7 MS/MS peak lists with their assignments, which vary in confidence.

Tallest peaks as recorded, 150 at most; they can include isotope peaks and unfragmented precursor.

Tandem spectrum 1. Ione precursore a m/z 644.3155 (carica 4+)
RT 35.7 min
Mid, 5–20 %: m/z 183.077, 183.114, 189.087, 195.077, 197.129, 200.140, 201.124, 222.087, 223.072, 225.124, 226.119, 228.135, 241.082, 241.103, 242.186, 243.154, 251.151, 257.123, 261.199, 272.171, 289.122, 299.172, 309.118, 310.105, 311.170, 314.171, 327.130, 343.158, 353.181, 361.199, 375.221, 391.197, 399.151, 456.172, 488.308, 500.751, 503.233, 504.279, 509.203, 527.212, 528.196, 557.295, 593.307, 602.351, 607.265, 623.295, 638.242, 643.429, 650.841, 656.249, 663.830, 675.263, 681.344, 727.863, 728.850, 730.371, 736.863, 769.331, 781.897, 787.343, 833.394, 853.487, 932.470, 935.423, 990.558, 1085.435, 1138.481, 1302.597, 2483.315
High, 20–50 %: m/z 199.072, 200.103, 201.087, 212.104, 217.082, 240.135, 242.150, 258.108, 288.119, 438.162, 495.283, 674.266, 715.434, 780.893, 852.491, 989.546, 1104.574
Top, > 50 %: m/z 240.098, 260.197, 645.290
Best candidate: EQSEAELQVAQQEN[+0.9840]HHLNLDLK
Match probability: 0.90
Competing matches: EQSEAELQVAQQ[+0.9840]ENHHLNLDLK, 0.05
These differ only in where the modification sits.
Annotated peaks for the first candidate:
183.08 → internal EA-H2O
189.09 → internal SE-CO
199.07 → internal SE-H2O
200.10 → internal AQ
200.14 → internal QV-CO
201.09 → internal EA
217.08 → internal SE
228.14 → internal QV
240.10 → b_2-H2O
241.08 → b_2-NH3
241.10 → b_2-H2O iso1
242.15 → internal LQ
242.19 → y_2-H2O
243.15 → internal LQ iso1
251.15 → internal HL
257.12 → internal QQ
258.11 → b_2
260.20 → y_2
261.20 → y_2 iso1
288.12 → internal SEA
289.12 → internal SEA iso1
299.17 → internal QVA
314.17 → internal AEL
327.13 → b_3-H2O
343.16 → internal NLD
375.22 → y_3
456.17 → b_4-H2O
488.31 → y_4
495.28 → y_8²⁺
503.23 → internal N[+0.9840]HHL
527.21 → b_5-H2O
528.20 → b_5-NH3
602.35 → y_5
656.25 → b_6-H2O
674.27 → b_6
675.26 → b_6 iso1
681.34 → y_11²⁺
715.43 → y_6
736.86 → y_12-NH3²⁺
769.33 → b_7-H2O
780.89 → y_13²⁺
787.34 → b_7
852.49 → y_7
853.49 → y_7 iso1
989.55 → y_8
990.56 → y_8 iso1
1104.57 → y_9

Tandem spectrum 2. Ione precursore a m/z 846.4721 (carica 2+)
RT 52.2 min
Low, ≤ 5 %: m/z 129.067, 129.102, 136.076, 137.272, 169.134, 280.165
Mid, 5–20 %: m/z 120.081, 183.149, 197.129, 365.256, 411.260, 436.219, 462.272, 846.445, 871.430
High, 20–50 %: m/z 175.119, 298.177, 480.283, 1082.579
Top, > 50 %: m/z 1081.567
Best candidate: [+26.0157]-LGTLSLPLPPAQTSDR
Match probability: 0.40
Annotated peaks:
169.13 → a_2
175.12 → y_1
197.13 → b_2
280.17 → b_3-H2O
298.18 → b_3
411.26 → b_4
436.22 → y_8²⁺
480.28 → b_5-H2O
871.43 → y_8
1081.57 → y_10
1082.58 → y_10 iso1

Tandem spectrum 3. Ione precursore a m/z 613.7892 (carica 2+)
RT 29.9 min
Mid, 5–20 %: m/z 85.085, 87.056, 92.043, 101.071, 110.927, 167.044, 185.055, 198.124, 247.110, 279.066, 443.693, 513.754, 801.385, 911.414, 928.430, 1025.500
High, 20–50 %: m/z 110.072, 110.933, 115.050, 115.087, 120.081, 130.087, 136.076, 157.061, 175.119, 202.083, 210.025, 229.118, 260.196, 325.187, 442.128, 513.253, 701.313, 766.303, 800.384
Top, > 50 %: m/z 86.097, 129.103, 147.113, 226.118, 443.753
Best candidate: SNPQVYM[+31.9898]DIK
Match probability: 0.85
Annotated peaks:
86.10 → imm(L/I)
87.06 → imm(N)
101.07 → imm(Q)
129.10 → y_1-H2O
130.09 → y_1-NH3
136.08 → imm(Y)
147.11 → y_1
185.06 → b_2-NH3
198.12 → internal PQ-CO
202.08 → b_2
226.12 → internal PQ
229.12 → internal DI
260.20 → y_2
279.07 → internal M[+31.9898]D
325.19 → internal PQV
442.13 → internal YM[+31.9898]D
513.25 → y_8²⁺
513.75 → y_8²⁺ iso1
701.31 → y_5
766.30 → internal PQVYM[+31.9898]D
800.38 → y_6
801.39 → y_6 iso1
911.41 → y_7-NH3
928.43 → y_7
1025.50 → y_8

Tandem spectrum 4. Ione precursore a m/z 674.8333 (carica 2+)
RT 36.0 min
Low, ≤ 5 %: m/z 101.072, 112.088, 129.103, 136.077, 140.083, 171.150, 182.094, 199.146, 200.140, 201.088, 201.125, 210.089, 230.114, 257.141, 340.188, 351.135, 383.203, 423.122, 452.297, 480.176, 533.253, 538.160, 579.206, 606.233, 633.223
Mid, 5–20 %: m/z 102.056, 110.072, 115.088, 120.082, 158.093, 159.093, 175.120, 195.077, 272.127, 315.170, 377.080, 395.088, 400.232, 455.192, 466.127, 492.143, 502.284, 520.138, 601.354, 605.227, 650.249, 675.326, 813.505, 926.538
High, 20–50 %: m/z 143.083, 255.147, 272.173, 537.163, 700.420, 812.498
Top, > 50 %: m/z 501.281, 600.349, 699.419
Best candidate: AAEC[+47.9847]NIVVTQPR
Match probability: 0.90
Annotated peaks:
101.07 → imm(Q)
102.06 → imm(E)
112.09 → imm(R-NH3)
115.09 → a_2
143.08 → b_2
158.09 → y_1-NH3
171.15 → internal VV-CO
175.12 → y_1
199.15 → internal VV
201.09 → internal AE
201.13 → internal VT
230.11 → internal TQ
255.15 → y_2-NH3
272.13 → b_3
272.17 → y_2
377.08 → internal EC[+47.9847]N-H2O
383.20 → y_3-NH3
395.09 → internal EC[+47.9847]N
400.23 → y_3
423.12 → b_4
466.13 → internal AEC[+47.9847]N
501.28 → y_4
502.28 → y_4 iso1
520.14 → b_5-NH3
537.16 → b_5
600.35 → y_5
601.35 → y_5 iso1
633.22 → b_6-NH3
650.25 → b_6
699.42 → y_6
700.42 → y_6 iso1
812.50 → y_7
813.51 → y_7 iso1
926.54 → y_8

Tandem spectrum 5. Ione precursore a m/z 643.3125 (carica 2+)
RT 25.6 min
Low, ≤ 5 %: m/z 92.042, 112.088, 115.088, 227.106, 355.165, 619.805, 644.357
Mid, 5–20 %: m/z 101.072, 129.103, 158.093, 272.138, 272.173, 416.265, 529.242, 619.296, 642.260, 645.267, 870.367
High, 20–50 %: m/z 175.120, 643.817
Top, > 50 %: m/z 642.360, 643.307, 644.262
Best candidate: [+27.9949]-SRQEDPEQLR
Match probability: 0.30
Competing matches: S[+27.9949]RQEDPEQLR, 0.05
These differ only in where the modification sits.
Annotated peaks for the first candidate:
101.07 → imm(Q)
112.09 → imm(R-NH3)
158.09 → y_1-NH3
175.12 → y_1
227.11 → internal PE
272.14 → b_2
355.17 → internal PEQ
416.27 → y_3
529.24 → b_4
870.37 → b_7

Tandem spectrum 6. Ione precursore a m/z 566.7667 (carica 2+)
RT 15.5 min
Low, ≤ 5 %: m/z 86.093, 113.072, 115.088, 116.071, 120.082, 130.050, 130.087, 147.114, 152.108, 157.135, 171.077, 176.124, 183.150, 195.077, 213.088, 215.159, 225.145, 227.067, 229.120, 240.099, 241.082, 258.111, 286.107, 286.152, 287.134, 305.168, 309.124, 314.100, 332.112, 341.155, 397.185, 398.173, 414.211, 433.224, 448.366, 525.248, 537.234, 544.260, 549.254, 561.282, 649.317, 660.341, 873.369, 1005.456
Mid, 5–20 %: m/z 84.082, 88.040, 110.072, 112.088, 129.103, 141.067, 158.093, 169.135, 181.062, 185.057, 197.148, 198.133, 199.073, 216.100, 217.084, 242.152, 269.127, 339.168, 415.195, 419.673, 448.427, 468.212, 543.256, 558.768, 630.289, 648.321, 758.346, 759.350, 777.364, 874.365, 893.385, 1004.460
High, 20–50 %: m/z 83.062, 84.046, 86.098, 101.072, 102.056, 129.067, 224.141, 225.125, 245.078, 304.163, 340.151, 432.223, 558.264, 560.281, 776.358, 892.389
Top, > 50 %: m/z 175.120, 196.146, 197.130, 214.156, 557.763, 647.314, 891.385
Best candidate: QLDESQQER
Match probability: 0.99
Annotated peaks:
84.05 → imm(E-H2O)
86.10 → imm(L/I)
88.04 → imm(D)
101.07 → a_1
102.06 → imm(E)
112.09 → imm(R-NH3)
158.09 → y_1-NH3
175.12 → y_1
176.12 → y_1 iso1
199.07 → internal ES-H2O
214.16 → a_2
215.16 → a_2 iso1
216.10 → internal SQ
217.08 → internal ES
224.14 → b_2-H2O
225.13 → b_2-NH3
225.15 → b_2-H2O iso1
227.07 → internal DE-H2O
229.12 → internal LD
240.10 → internal QE-H2O
242.15 → b_2
245.08 → internal DE
258.11 → internal QE
286.15 → y_2-H2O
287.13 → y_2-NH3
304.16 → y_2
305.17 → y_2 iso1
314.10 → internal DES-H2O
332.11 → internal DES
339.17 → b_3-H2O
340.15 → b_3-NH3
341.16 → b_3-NH3 iso1
414.21 → y_3-H2O
415.20 → y_3-NH3
432.22 → y_3
433.22 → y_3 iso1
468.21 → b_4-H2O
543.26 → y_4-NH3
544.26 → y_4-NH3 iso1
557.76 → precursor-H2O²⁺
558.26 → precursor-H2O²⁺ iso1
558.77 → precursor-H2O²⁺ iso2
560.28 → y_4
561.28 → y_4 iso1
630.29 → y_5-NH3
647.31 → y_5
648.32 → y_5 iso1
758.35 → y_6-H2O
759.35 → y_6-H2O iso1
776.36 → y_6
777.36 → y_6 iso1
873.37 → y_7-H2O
874.37 → y_7-NH3
891.39 → y_7
892.39 → y_7 iso1
893.39 → y_7 iso2

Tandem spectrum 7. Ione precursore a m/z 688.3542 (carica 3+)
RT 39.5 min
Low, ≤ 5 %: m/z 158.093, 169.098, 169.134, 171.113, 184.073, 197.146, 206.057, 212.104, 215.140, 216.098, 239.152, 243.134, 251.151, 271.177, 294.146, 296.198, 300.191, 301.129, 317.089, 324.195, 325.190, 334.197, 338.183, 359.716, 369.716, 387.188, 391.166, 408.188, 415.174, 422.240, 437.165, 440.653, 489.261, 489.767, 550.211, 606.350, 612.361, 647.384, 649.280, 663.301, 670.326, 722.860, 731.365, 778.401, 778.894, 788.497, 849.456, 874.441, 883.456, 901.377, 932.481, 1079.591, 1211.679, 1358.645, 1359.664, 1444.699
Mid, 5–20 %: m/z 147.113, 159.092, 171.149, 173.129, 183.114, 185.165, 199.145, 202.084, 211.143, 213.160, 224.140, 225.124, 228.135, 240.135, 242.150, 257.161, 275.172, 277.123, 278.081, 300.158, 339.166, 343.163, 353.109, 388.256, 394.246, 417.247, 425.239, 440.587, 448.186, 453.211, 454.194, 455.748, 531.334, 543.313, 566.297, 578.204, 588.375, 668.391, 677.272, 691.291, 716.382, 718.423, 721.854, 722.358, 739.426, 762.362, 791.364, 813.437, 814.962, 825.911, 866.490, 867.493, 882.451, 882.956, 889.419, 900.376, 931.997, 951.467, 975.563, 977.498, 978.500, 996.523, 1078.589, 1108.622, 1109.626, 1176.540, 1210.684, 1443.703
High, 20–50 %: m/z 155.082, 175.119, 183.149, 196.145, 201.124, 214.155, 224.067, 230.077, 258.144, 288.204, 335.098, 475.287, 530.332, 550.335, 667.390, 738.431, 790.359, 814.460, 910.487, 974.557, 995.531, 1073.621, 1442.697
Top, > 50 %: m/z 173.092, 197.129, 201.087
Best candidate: AEVIM[+31.9898]NYHVGETVLSLQK
Match probability: 0.85
Annotated peaks:
147.11 → y_1
173.09 → a_2
201.09 → b_2
257.16 → y_2-H2O
258.14 → y_2-NH3
275.17 → y_2
300.16 → b_3
300.19 → internal VLS
387.19 → internal VGET
388.26 → y_3
391.17 → internal IM[+31.9898]N
415.17 → internal NYH
475.29 → y_4
578.20 → internal M[+31.9898]NYH
588.38 → y_5
788.50 → y_7
825.91 → y_14²⁺
882.45 → y_15²⁺
882.96 → y_15²⁺ iso1
883.46 → y_15²⁺ iso2
932.00 → y_16²⁺
974.56 → y_9
975.56 → y_9 iso1
1073.62 → y_10
1210.68 → y_11
1211.68 → y_11 iso1

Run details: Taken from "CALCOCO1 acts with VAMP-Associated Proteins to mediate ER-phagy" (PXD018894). The sample derives from Homo sapiens. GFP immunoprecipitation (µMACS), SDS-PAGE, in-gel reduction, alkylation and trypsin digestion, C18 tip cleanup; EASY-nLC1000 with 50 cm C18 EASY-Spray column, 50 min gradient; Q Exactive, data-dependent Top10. The sample: strain: Flp-In T-REx HEK293; material: cell lysate; genotype: stable expression of EGFP-CALCOCO1; treatment: bait: EGFP-CALCOCO1; extract: GFP immunoprecipitate. Proteins were cut into peptides with trypsin. Instrument and fragmentation method: Q Exactive, HCD.